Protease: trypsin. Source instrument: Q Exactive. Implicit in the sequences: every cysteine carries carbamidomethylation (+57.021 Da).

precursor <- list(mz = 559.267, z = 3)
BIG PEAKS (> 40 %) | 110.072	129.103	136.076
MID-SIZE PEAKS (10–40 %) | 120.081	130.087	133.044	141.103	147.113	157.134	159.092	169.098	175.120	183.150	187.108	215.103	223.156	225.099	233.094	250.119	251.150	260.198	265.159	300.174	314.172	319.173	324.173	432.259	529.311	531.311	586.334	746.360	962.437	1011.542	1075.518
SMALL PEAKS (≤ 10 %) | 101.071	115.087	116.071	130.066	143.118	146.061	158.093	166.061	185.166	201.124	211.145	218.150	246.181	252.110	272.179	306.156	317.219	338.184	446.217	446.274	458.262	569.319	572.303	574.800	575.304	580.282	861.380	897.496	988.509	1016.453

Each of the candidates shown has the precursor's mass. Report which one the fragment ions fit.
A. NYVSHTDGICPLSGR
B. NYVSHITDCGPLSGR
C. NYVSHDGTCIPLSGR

Choose B, NYVSHITDCGPLSGR. b and y ions matched: 6 for A, 10 for B and 6 for C.

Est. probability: 0.99
Fragment ions: immonium H at 110.07; immonium Y at 136.08; y_1 at 175.12; a_2 at 250.12; y_5 at 529.31; y_9 at 962.44; y_4 at 432.26; y_3 at 319.17; y_7 at 746.36; y_6 at 586.33; y_10 at 1075.52; immonium C(cam) at 133.04; y_5++ at 265.16; y_1-NH3 at 158.09; internal SHI at 338.18; y_8 at 861.38